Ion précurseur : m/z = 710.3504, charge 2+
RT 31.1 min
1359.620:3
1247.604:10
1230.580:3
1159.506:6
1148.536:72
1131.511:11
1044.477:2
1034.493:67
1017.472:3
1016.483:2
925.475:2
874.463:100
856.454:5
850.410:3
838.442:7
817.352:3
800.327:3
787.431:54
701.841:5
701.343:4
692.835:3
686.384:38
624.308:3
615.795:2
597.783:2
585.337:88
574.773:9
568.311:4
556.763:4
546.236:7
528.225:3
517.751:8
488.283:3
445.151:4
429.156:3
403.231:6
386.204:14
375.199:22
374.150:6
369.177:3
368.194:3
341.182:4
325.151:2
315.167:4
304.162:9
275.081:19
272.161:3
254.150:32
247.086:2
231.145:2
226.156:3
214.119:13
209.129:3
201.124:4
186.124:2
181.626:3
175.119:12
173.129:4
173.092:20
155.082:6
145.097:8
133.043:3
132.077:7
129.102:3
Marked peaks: y1 (175.119); y2 (304.162); y3 (375.199); y4 (488.283); y5 (585.337); y6 (686.384); y7 (787.431); y8 (874.463); y9 (1034.493); y9²⁺ (517.751); y10 (1148.536); y10²⁺ (574.773); y11 (1247.604); y11²⁺ (624.308); b2 (173.092); b3 (272.161); b4 (386.204); b5 (546.236); y5-NH3 (568.311); y8-H2O (856.454); y9-H2O (1016.483); y9-NH3 (1017.472); y10-NH3 (1131.511); y11-NH3 (1230.580); y11-NH3²⁺ (615.795); b2-H2O (155.082); b3-H2O (254.150); b4-H2O (368.194); b4-NH3 (369.177); b5-H2O (528.225); b8-H2O (817.352); a2 (145.097); p-H2O²⁺ (701.343); p-NH3²⁺ (701.841); internal TV-CO (173.129); internal VN-CO (186.124); internal TV (201.124); internal VN (214.119); internal NC[+57.0215]-CO (247.086); internal NC[+57.0215] (275.081); internal TVN (315.167); internal VNC[+57.0215] (374.150); imm C(cam) (133.043)
Peptide call: ATVNC[+57.0215]STTPIAER
Posterior probability: 99%
PTMs: carbamidomethylation on C5; Elemental formula: C57H98N18O22S; Theoretical neutral mass: 1418.6824 Da; Precursor error: +2.7 ppm; Bonds covered: 11 of 12; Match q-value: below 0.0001; Stretches of unproven order: A1-T2

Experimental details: Sample source (organism): Cricetulus griseus. Sample details: strain: CHO-K1GS (non-antibody producing); material: cell pellet; medium: CD FortiCHO with 4 mM L-glutamine; treatment: cycloheximide before harvest; dose: 100 µg/ml for 5 min; time: 96 h (exponential phase). The proteins were cleaved with trypsin. Fragment spectra were generated by HCD and measured on Orbitrap Eclipse.